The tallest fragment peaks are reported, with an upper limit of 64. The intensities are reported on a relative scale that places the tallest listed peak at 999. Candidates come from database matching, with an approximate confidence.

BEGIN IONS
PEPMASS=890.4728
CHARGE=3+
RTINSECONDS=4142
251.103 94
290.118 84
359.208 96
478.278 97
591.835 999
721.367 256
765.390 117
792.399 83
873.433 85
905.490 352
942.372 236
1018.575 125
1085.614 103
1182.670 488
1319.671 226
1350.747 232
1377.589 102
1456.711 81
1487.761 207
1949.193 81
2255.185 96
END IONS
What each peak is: 1085.61 y9; 1182.67 y10 +P; 591.84 y10 2+; 1350.75 y12 +PA; 721.37 b8; 792.40 b9 +A; 905.49 b10 +I; 1018.58 b11 +I; 1319.67 b14 +GDE; 1487.76 b16 +PA
First choice: ALGHDGGIAIIGDEPAPPYQRPPLSK [90%]
Formula: C120H189N33O36
Theoretical neutral mass: 2668.3973 Da
Precursor mass error: -0.3 ppm
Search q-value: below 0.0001
Source protein: FAD-dependent pyridine nucleotide-disulfide oxidoreductase (Pden_2324, A1B4H1)
Residues: 21-46
Precursor neutral mass: 2668.397 Da
Order taken from the database: A1-I8, G12-E14, P15-A16, P18-K26

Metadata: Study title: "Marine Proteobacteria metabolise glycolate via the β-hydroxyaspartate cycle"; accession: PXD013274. Sample source (organism): Paracoccus denitrificans PD1222. Conditions of this sample: strain: PD1222; material: cells; time: mid-exponential phase; extract: SDS lysate, tryptic peptides (SP3). Proteins were cut into peptides with trypsin. Instrument used: Q Exactive.